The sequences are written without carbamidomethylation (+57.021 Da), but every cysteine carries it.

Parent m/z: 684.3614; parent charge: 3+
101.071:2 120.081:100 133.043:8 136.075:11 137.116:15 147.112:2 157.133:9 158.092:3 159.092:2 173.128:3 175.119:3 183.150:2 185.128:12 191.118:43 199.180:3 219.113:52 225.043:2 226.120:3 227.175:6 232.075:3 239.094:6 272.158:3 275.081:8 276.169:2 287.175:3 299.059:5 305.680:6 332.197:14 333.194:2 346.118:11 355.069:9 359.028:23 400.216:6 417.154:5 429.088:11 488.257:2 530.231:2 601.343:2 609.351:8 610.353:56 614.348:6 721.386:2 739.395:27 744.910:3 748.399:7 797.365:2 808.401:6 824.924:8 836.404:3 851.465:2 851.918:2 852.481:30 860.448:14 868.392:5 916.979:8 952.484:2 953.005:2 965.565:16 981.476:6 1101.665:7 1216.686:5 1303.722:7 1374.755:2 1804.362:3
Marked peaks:
185.128 y1
272.158 y2
400.216 y3
610.353 y5
305.680 y5(2+)
739.395 y6
852.481 y7
965.565 y8
1101.665 y9
1216.686 y10
1303.722 y11
1374.755 y12
744.910 y13(2+)
824.924 y14(2+)
860.448 y15(2+)
916.979 y16(2+)
219.113 b2
332.197 b3
721.386 y6-H2O
851.918 y15-NH3(2+)
191.118 a2
199.180 int II-CO
227.175 int II
232.075 int AC
275.081 int CN
346.118 int ACN
417.154 int ACNA
101.071 immonium Q
120.081 immonium F
133.043 immonium C(cam)
Suggested sequence: FALACNASDK(+8.01)IIEPIQSR(+10.01)
Confidence in the match: confident, 99%
Not ruled out: none found
Modifications: a heavy SILAC label on K10 and a heavy SILAC label on R18
Formula: C76[13C]12H145N19[15N]6O28S
Precursor error: -0.6 ppm
Cleavages seen: 15 of 17
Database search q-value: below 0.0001
From protein: Replication factor C subunit 2 (RFC2, P35250)
Protein positions: 167-184
Species: Homo sapiens
Neutral mass: 2050.062 Da
Order not fixed by the main ion series: F1-A2, P14-I15

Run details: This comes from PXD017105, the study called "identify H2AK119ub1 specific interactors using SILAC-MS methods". Sample from Homo sapiens. The digest was prepared with trypsin. Instrument: Q Exactive, HCD.